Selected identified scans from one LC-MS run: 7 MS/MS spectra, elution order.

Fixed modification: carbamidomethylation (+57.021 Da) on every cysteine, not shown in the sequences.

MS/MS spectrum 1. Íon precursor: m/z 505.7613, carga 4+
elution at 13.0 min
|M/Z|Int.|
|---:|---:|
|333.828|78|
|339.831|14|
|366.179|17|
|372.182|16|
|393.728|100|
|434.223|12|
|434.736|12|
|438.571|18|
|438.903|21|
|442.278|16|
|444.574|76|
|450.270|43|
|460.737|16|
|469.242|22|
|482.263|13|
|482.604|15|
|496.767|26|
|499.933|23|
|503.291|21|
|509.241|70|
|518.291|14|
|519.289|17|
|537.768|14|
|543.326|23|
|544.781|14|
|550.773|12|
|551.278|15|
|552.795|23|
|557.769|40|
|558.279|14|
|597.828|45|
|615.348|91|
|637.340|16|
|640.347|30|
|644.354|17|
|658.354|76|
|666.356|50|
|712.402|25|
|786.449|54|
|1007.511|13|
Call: M(+15.99)ENLGTAGARPPPPPGGEKK (90%)
Interpreted peaks: y5+ 518.291 | y6+ 615.348 | y7+ 712.402 | y13++ 644.354 | b10++ 509.241 | b11++ 557.769 | internal-PGGEK 469.242

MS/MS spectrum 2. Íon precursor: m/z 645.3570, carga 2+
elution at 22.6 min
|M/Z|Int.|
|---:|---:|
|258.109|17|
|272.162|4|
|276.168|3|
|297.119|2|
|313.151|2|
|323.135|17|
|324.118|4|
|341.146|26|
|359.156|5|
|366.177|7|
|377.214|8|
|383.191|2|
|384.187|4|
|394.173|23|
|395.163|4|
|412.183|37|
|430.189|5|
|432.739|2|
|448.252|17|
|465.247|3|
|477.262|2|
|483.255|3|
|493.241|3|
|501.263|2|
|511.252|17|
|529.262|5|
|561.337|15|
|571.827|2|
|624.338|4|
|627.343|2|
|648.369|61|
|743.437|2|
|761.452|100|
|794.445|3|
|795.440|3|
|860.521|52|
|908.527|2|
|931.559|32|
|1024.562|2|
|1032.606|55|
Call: EQTAVLSIATTR (99%)
Interpreted peaks: y2+ 276.168 | y3+ 377.214 | y4+ 448.252 | y5+ 561.337 | y6+ 648.369 | y7+ 761.452 | y8+ 860.521 | y9+ 931.559 | y10+ 1032.606 | b2+ 258.109 | b3+ 359.156 | b4+ 430.189 | b5+ 529.262 | y7-H2O+ 743.437 | y11-H2O++ 571.827 | b3-H2O+ 341.146 | b4-H2O+ 412.183 | b5-H2O+ 511.252 | b6-H2O+ 624.338 | internal-TAV 272.162

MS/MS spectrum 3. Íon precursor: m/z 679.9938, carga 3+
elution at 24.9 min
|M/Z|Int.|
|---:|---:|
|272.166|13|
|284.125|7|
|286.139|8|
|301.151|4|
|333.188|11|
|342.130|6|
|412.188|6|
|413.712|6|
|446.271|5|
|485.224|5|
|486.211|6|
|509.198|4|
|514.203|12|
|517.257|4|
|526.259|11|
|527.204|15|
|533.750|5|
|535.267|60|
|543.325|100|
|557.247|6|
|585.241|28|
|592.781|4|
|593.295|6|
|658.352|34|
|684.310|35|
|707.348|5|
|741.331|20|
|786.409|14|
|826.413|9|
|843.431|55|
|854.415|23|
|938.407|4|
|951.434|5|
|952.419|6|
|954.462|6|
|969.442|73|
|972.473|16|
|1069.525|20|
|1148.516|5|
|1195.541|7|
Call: DFNHAVGLDPEGQDPLSAR (99%)
Interpreted peaks: y3+ 333.188 | y4+ 446.271 | y5+ 543.325 | y5++ 272.166 | y6+ 658.352 | y7+ 786.409 | y8+ 843.431 | y9+ 972.473 | y10+ 1069.525 | y10++ 535.267 | y11++ 592.781 | b4+ 514.203 | b5+ 585.241 | b6+ 684.310 | b7+ 741.331 | b8+ 854.415 | b9+ 969.442 | b9++ 485.224 | b10++ 533.750 | b11+ 1195.541 | y9-H2O+ 954.462 | y10-H2O++ 526.259 | b9-H2O+ 951.434 | b9-NH3+ 952.419 | a4+ 486.211 | a5+ 557.247 | internal-PEG 284.125 | internal-GLD 286.139 | internal-DPE 342.130

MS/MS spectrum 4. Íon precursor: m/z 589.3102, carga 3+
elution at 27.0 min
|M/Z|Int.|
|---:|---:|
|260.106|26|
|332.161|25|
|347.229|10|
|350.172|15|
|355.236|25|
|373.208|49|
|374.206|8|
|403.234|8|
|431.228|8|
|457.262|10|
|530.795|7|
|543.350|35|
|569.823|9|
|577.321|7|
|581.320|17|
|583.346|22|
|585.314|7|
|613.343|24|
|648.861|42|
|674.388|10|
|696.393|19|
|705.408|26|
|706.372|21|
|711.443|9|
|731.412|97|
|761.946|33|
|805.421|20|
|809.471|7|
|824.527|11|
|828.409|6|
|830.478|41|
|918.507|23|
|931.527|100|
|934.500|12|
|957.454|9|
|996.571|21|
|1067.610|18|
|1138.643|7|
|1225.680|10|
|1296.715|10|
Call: KLEDVQDEIATTLYK (90%)
Interpreted peaks: y6+ 696.393 | y7+ 809.471 | b5+ 585.314 | b7+ 828.409 | b8+ 957.454
Likely interfering peptide: LQLLASAAGDIKPIPEK [z=3] - b3+ 355.236 | y3+ 373.208 | y5+ 583.346 | y6+ 711.443 | y7+ 824.527 | y9+ 996.571 | y10+ 1067.610 | y11+ 1138.643 | y12+ 1225.680 | y13+ 1296.715

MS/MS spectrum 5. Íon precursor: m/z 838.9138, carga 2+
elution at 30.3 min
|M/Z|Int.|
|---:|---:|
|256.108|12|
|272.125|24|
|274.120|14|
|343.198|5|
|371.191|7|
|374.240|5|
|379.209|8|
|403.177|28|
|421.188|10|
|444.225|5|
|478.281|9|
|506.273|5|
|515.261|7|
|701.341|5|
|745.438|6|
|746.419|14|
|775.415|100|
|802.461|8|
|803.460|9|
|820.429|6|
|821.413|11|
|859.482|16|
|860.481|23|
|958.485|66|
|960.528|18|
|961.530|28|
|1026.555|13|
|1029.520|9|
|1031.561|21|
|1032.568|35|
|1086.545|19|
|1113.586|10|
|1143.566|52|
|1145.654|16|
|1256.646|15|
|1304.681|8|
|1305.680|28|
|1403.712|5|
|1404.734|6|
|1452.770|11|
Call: WSFLGGAPDGSVEGVAK (90%)
Interpreted peaks: y4+ 374.240 | y10+ 958.485 | y11+ 1029.520 | y11++ 515.261 | y12+ 1086.545 | y13+ 1143.566 | y14+ 1256.646 | y15+ 1403.712 | b2+ 274.120 | b3+ 421.188 | b2-H2O+ 256.108 | b3-H2O+ 403.177 | b7-H2O+ 701.341

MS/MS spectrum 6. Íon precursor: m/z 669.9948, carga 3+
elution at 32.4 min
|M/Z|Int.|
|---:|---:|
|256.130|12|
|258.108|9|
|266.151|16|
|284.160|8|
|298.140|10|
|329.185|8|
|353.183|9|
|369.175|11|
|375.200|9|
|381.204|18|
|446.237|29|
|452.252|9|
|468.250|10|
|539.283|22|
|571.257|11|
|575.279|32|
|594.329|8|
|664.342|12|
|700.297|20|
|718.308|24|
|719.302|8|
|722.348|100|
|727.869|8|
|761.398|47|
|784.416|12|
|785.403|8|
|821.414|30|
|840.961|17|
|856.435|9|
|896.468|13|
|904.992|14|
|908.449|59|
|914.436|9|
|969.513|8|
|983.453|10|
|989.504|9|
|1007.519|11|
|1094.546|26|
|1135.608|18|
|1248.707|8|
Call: LEDGMATPVSVSVFEAAER (99%)
Interpreted peaks: y3+ 375.200 | y4+ 446.237 | y5+ 575.279 | y6+ 722.348 | y7+ 821.414 | y8+ 908.449 | y9+ 1007.519 | y10+ 1094.546 | b7+ 718.308 | b9+ 914.436 | y9-H2O+ 989.504 | b7-H2O+ 700.297 | b10-H2O+ 983.453 | internal-PVS-H2O 266.151 | internal-PVS 284.160

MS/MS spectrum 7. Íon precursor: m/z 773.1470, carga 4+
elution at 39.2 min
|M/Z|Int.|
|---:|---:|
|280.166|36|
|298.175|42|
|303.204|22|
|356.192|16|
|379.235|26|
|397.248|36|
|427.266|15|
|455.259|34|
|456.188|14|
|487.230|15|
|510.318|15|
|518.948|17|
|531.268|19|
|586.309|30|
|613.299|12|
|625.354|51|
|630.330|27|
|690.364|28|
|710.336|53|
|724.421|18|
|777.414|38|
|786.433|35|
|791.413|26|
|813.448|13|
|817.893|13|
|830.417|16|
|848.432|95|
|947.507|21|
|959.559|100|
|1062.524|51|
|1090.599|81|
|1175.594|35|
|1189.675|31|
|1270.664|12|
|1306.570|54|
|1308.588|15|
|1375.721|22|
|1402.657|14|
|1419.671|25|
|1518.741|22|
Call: IGMTQVFNDEGNLVPVTVIDVGTCQVVGK (90%)
Interpreted peaks: y3+ 303.204 | y6+ 690.364 | y7+ 791.413 | y8+ 848.432 | y9+ 947.507 | y10+ 1062.524 | y11+ 1175.594 | y13+ 1375.721 | y15++ 786.433 | b5+ 531.268 | b6+ 630.330 | b12+ 1306.570 | b13+ 1419.671 | b14+ 1518.741 | y8-H2O+ 830.417 | y15-H2O++ 777.414 | b6-NH3+ 613.299 | b13-NH3+ 1402.657 | internal-VPVT 397.248

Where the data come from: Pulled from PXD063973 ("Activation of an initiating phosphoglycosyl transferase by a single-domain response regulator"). The biological source of the sample is Myxococcus xanthus DK 1622. The proteins had been digested by trypsin. Spectra were acquired by HCD fragmentation; the instrument was Orbitrap Exploris 480.